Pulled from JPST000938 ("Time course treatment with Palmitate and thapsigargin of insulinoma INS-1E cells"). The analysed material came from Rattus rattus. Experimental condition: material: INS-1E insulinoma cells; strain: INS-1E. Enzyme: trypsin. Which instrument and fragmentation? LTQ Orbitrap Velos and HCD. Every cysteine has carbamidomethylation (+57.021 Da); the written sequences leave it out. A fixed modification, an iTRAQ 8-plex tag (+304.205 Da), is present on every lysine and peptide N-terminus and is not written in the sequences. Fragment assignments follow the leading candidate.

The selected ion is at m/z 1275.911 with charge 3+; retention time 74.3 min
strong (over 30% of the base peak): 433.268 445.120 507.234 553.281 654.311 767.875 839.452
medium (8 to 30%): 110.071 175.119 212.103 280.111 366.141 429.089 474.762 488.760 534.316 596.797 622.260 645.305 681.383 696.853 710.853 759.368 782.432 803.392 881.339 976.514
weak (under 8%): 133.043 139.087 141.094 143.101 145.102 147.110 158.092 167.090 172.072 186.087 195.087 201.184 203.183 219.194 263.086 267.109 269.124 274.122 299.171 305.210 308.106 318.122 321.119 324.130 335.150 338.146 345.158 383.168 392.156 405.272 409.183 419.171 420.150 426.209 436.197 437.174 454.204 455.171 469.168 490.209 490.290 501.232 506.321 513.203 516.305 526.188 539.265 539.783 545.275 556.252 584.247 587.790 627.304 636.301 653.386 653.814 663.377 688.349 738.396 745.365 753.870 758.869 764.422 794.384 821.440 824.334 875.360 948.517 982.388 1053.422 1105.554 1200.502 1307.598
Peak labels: 175.12 y1, 335.15 y2, 436.20 y3, 507.23 y4, 622.26 y5, 881.34 y8, 982.39 y9, 1053.42 y10, 1200.50 y11, 433.27 b1, 534.32 b2, 681.38 b3, 782.43 b4, 839.45 b5, 976.51 b6, 488.76 b6(2+), 1105.55 b7, 553.28 b7(2+), 596.80 b8(2+), 654.31 b9(2+), 710.85 b10(2+), 767.88 b11(2+), 803.39 b12(2+), 158.09 y1-NH3, 318.12 y2-NH3, 419.17 y3-NH3, 490.21 y4-NH3, 516.31 b2-H2O, 663.38 b3-H2O, 764.42 b4-H2O, 821.44 b5-H2O, 587.79 b8-H2O(2+), 645.31 b9-H2O(2+), 758.87 b11-H2O(2+), 794.38 b12-H2O(2+), 405.27 a1, 506.32 a2, 653.39 a3, 948.52 a6, 167.09 GH-CO internal, 172.07 NG internal, 186.09 NA internal, 195.09 GH internal, 212.10 PN internal, 267.11 HE internal, 269.12 PNG internal, 274.12 IC internal, 280.11 CF-CO internal, 299.17 INA internal, 308.11 CF internal, 324.13 GHE internal, 345.16 AIC internal, 383.17 PNGN internal, 454.20 PNGNA internal, 455.17 CFF internal, 469.17 HESD internal, 110.07 H immonium, 133.04 C(cam) immonium, 305.21 intact tag, 759.37 b11-H2O(2+)+i
Assignment: QTFTGHESDINAICFFPNGNAFATGSDDATCR
Confidence in the match: 0.99
Alternative assignments: none found
Elemental formula: C156[13C]7H241N46[15N]O56S2
Backbone bonds with an ion: 21 of 31
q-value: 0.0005
Precursor neutral mass: 3824.711 Da